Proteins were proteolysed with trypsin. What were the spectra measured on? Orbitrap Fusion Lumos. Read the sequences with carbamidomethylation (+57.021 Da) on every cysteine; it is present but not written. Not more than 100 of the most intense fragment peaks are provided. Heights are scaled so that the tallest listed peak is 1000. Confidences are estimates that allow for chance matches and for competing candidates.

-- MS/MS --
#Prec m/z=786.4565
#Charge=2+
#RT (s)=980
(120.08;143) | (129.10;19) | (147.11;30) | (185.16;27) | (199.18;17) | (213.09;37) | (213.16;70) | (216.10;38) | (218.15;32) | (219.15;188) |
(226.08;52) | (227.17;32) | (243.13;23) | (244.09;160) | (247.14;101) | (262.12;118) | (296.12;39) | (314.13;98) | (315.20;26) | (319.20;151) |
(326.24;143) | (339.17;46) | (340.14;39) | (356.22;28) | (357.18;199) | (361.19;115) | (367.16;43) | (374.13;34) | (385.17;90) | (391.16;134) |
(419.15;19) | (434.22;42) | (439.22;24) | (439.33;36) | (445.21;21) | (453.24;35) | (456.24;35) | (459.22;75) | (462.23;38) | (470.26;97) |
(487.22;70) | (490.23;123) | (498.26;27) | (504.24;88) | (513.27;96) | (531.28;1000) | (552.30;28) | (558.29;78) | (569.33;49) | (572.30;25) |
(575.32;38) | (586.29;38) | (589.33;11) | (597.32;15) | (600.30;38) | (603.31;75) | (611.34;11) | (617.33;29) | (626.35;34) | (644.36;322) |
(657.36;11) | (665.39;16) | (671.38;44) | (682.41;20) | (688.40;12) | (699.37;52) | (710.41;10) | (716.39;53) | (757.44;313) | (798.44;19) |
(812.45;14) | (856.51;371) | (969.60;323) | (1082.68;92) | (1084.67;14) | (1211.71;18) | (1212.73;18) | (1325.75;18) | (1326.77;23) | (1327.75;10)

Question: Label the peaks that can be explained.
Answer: {"147.11": "y1 +K", "218.15": "y2 +A", "319.20": "y3 +T", "434.22": "y4 +D", "531.28": "y5 +P", "644.36": "y6 +L", "757.44": "y7 +L", "856.51": "y8 +V", "969.60": "y9 +L", "1082.68": "y10 +L", "1211.71": "y11 +E", "247.14": "b2 +VF", "361.19": "b3 +N", "490.23": "b4 +E", "603.31": "b5 +L", "716.39": "b6 +L", "129.10": "y1-18", "513.27": "y5-18", "626.35": "y6-18", "586.29": "b5-17", "699.37": "b6-17", "798.44": "b7-17", "219.15": "a2", "462.23": "a4", "575.32": "a5", "688.40": "a6", "185.16": "internal LV-28", "199.18": "internal LL-28", "213.09": "internal PD", "213.16": "internal LV", "216.10": "internal NE-28", "226.08": "internal NE-18", "227.17": "internal LL", "243.13": "internal EL", "244.09": "internal NE", "262.12": "internal FN", "296.12": "internal PDT-18", "314.13": "internal PDT", "326.24": "internal LLV", "339.17": "internal NEL-18", "356.22": "internal ELL", "357.18": "internal NEL", "385.17": "internal PDTA", "391.16": "internal FNE", "439.33": "internal LLVL", "470.26": "internal NELL", "504.24": "internal FNEL", "120.08": "imm F"}

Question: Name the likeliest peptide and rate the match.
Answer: VFNELLVLLPDTAK (confidence 0.99)

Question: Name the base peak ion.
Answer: The ion at m/z 531.28 is y5, corresponding to the last 5 residues (PDTAK), charge 1+.

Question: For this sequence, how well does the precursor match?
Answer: The deviation from the calculated m/z of 786.4558 is +0.9 ppm.